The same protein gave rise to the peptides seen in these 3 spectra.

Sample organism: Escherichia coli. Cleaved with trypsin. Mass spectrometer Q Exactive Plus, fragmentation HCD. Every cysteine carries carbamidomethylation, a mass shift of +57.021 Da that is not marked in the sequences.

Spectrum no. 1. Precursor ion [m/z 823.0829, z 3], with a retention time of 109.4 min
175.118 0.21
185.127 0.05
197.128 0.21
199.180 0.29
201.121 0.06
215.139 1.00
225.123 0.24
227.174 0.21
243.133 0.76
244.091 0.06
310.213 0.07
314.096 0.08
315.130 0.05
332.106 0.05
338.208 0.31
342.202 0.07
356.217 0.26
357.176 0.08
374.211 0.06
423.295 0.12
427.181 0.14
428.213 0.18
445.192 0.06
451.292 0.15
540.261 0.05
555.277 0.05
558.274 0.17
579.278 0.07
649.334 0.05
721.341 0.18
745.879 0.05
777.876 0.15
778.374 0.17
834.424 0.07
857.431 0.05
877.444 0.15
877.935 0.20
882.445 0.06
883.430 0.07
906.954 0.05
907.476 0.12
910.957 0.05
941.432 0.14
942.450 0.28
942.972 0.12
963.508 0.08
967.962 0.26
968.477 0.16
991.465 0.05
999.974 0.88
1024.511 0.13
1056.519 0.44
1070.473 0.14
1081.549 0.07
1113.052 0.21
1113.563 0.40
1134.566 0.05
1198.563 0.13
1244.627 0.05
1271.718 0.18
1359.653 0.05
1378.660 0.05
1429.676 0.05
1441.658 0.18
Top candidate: ELLIDESLIGWKEYEM(ox)EVVR [confident, 99%]
Annotation: 175.118: y1, 199.180: LL-CO internal, 201.121: SL internal, 215.139: a2, 225.123: b2-H2O, 227.174: LL internal, 243.133: b2, 314.096: DES-H2O internal, 332.106: DES internal, 338.208: b3-H2O, 342.202: LID internal, 356.217: b3, 445.192: IDES internal, 451.292: b4-H2O, 649.334: y5, 721.341: y11 2+, 745.879: y12-CH4SO 2+, 777.876: y12 2+, 778.374: y6, 834.424: y13 2+, 877.935: y14 2+, 941.432: y7, 942.450: y15 2+, 991.465: y16-NH3 2+, 999.974: y16 2+, 1024.511: y17-CH4SO 2+, 1056.519: y17 2+, 1070.473: y8, 1113.052: y18 2+, 1113.563: y18 2+ M+1, 1134.566: y9-CH4SO, 1198.563: y9, 1441.658: y11

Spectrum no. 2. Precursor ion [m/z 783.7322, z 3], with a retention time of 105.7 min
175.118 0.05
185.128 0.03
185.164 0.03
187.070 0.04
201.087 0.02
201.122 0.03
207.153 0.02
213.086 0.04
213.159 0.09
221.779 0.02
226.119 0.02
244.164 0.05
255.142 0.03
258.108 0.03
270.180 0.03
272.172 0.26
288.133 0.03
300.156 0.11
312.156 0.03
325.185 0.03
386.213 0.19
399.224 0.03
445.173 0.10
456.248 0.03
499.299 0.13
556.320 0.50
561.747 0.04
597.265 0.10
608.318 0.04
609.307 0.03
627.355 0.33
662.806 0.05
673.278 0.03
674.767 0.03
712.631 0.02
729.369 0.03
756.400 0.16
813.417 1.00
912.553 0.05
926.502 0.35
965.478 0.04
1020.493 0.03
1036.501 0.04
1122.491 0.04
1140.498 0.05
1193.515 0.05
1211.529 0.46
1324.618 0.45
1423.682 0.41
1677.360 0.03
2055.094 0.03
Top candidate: (pyro)-QGFELDATHGTAIVLGEAGINPR [confident, 99%]
Annotation: 175.118: y1, 185.128: AI internal, 185.164: IV-CO internal, 187.070: DA internal, 201.087: EA internal, 213.159: IV internal, 255.142: y2-NH3, 258.108: GEA internal, 270.180: VLG internal, 272.172: y2, 288.133: a3, 300.156: LDA internal, 325.185: INP internal, 386.213: y3, 399.224: VLGE internal, 445.173: b4, 499.299: y4, 556.320: y5, 561.747: b11-H2O 2+, 597.265: b12-H2O 2+, 627.355: y6, 662.806: b13 2+, 673.278: b6, 756.400: y7, 813.417: y8, 926.502: y9, 1122.491: b11-H2O, 1140.498: b11, 1193.515: b12-H2O, 1211.529: b12, 1324.618: b13, 1423.682: b14

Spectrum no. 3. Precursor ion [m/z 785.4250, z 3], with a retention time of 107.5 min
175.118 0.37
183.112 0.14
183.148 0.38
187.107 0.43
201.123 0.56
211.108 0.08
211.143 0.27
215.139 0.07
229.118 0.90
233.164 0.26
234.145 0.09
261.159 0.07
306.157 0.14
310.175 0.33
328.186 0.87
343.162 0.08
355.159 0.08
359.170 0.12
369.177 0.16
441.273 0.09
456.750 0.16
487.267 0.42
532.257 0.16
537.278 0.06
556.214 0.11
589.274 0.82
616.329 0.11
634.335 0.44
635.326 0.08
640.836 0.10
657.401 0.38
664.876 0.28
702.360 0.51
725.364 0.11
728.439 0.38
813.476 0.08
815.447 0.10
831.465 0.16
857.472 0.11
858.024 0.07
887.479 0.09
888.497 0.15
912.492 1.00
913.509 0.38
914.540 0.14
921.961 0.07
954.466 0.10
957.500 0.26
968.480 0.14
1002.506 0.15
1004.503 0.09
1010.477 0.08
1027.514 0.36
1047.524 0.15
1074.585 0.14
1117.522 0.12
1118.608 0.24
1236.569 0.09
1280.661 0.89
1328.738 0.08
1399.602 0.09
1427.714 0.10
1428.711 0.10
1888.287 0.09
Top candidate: EVVLPFNKFPGVDPLLGPEMR [confident, 99%]
Annotation: 175.118: y1, 183.148: LP-CO internal, 201.123: a2, 211.108: b2-H2O, 211.143: LP internal, 229.118: b2, 306.157: y2, 310.175: b3-H2O, 328.186: b3, 359.170: PFN internal, 369.177: PGVD internal, 441.273: b4, 456.750: y8 2+, 487.267: PFNK internal, 532.257: y4, 537.278: FNKF internal, 589.274: y5, 634.335: PFNKF internal, 640.836: y12 2+, 702.360: y6, 815.447: y7, 912.492: y8, 957.500: y17 2+, 1010.477: y9-NH3, 1027.514: y9, 1074.585: b9, 1280.661: y12, 1427.714: y13, 1428.711: y13 M+1

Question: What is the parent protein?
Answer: Carbamoyl phosphate synthase large chain (carB, P63737).

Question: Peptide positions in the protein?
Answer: ELLIDESLIGWKEYEMEVVR (203-222), EVVLPFNKFPGVDPLLGPEMR (892-912), QGFELDATHGTAIVLGEAGINPR (967-989).

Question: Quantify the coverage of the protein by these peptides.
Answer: Together they cover 64 out of 1073 residues (6%).